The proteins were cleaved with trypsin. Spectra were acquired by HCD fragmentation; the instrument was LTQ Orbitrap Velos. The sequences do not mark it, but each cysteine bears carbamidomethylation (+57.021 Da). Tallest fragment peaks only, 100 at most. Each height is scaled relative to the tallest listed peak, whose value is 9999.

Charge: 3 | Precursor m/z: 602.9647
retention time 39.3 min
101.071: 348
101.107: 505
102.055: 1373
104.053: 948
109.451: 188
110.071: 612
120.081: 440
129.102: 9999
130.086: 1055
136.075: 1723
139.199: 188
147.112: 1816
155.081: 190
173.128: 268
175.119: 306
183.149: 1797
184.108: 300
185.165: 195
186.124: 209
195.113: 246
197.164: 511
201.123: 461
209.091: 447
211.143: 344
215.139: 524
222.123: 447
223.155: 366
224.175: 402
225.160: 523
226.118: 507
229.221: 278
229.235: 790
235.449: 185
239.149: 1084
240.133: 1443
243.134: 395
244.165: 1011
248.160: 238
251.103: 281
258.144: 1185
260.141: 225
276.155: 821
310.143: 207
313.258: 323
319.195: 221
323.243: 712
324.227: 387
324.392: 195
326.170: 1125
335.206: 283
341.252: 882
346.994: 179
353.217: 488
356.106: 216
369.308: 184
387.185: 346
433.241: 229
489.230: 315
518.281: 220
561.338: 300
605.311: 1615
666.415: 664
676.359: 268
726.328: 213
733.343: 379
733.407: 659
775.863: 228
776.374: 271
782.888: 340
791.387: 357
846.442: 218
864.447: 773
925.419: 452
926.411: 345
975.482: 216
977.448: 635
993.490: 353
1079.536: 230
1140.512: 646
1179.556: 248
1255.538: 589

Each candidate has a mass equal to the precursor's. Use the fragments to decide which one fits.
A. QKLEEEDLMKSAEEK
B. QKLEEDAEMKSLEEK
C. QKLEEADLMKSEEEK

Selected: B, QKLEEDAEMKSLEEK. Counting the matched b and y ions gives 4 for A, 9 for B and 5 for C.

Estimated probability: 99%
Marked peaks:
101.071  a1
101.107  imm. K
102.055  imm. E
104.053  imm. M
120.081  b2-H2O++
129.102  y1-H2O
130.086  y1-NH3
147.112  y1
239.149  b2-H2O
240.133  b2-NH3
258.144  y2-H2O
276.155  y2
353.217  b3-NH3
387.185  y3-H2O
518.281  y4
605.311  y5
726.328  b6-NH3
733.407  y6
775.863  y13++
846.442  y7-H2O
864.447  y7
925.419  b8-H2O
926.411  b8-NH3
975.482  y8-H2O
993.490  y8
1179.556  y10